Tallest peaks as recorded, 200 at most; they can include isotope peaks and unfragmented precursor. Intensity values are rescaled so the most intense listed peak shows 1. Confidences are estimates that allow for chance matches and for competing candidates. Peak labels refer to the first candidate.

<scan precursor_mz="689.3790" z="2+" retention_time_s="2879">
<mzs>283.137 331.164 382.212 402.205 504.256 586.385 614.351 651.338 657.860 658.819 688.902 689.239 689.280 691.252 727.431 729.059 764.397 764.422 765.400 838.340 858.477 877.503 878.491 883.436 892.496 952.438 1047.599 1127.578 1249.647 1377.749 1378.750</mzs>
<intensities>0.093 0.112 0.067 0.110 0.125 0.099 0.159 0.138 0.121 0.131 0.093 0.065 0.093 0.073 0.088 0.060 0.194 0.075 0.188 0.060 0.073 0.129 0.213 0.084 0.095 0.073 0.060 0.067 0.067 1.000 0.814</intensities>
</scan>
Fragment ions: b3 331.164, y5 504.256, b6 614.351, b7 727.431, y7 764.397, y7 iso1 765.400, y8 877.503, y10 1047.599, y12 1249.647, precursor 1377.749, precursor iso1 1378.750
Possible identities: {"KSDVAIIFAGSNR": "99%"}
Formula: C60H100N18O19 | Monoisotopic mass: 1376.7412 Da | Matched intensity: 61% | Bonds covered: 6 of 12 | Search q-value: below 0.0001

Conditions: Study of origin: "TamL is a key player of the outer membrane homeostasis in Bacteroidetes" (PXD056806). The sample is from Flavobacterium johnsoniae. Sample details: medium: CYE medium. Proteolytic enzyme: trypsin. For these measurements the instrument was timsTOF Pro.